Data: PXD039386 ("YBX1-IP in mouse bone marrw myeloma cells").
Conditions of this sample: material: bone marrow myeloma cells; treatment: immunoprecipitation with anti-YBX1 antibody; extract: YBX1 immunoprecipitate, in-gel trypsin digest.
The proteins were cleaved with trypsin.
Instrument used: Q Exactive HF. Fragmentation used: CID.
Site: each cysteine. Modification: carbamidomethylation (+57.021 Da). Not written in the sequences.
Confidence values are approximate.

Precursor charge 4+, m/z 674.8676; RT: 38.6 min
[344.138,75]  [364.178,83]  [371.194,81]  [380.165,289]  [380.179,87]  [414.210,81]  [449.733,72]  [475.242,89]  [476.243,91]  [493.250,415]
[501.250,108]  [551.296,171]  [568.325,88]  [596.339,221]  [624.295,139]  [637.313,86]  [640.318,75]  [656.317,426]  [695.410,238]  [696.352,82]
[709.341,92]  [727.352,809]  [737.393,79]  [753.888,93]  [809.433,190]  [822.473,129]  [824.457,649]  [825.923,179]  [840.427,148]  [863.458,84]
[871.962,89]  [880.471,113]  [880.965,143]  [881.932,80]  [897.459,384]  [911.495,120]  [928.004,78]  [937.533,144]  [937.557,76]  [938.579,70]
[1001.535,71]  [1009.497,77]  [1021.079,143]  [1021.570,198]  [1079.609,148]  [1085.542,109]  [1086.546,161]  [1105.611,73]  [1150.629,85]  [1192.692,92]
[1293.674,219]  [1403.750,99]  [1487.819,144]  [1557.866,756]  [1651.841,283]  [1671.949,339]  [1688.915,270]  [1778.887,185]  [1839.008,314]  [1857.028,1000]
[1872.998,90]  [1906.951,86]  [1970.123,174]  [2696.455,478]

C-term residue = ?
H (histidine).

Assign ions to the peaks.
* 380.17 = y3+ +HSH
* 493.25 = y4+ +L
* 656.32 = y5+ +Y
* 727.35 = y6+ +A
* 364.18 = y6++
* 840.43 = y7+ +L
* 897.46 = y8+ +G
* 809.43 = y15++
* 1688.92 = y16+ +A
* 880.47 = y17++ +A
* 1873.00 = y18+ +I
* 1001.54 = y19++ +E
* 596.34 = b5+
* 695.41 = b6+ +V
* 824.46 = b7+ +E
* 937.53 = b8+ +I
* 1079.61 = b10+ +AA
* 1192.69 = b11+ +I
* 1487.82 = b14+ +THG
* 1671.95 = b16+ +AL
* 1857.03 = b18+ +QG
* 1970.12 = b19+ +L
* 1021.08 = b20++ +A
* 475.24 = y4-H2O+
* 709.34 = y6-H2O+
* 871.96 = y17-NH3++
* 928.00 = y18-H2O++
* 1839.01 = b18-H2O+
* 1150.63 = b22-NH3++
* 2696.46 = parent+
* 371.19 = LQE internal
* 501.25 = YLHS internal
* 696.35 = PLQEVE internal
* 880.97 = y17++ 13C

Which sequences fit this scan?
1) KPLQEVEIAAITHGALQGLAYLHSH, 99%

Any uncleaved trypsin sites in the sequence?
Zero missed sites.

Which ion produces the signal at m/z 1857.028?
At m/z 1857.028 the ion is b18+, which denotes the first 18 residues (KPLQEVEIAAITHGALQG), charge 1+.

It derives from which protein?
Serine/threonine-protein kinase TAO1 (Taok1, Q5F2E8), residues 121 to 145.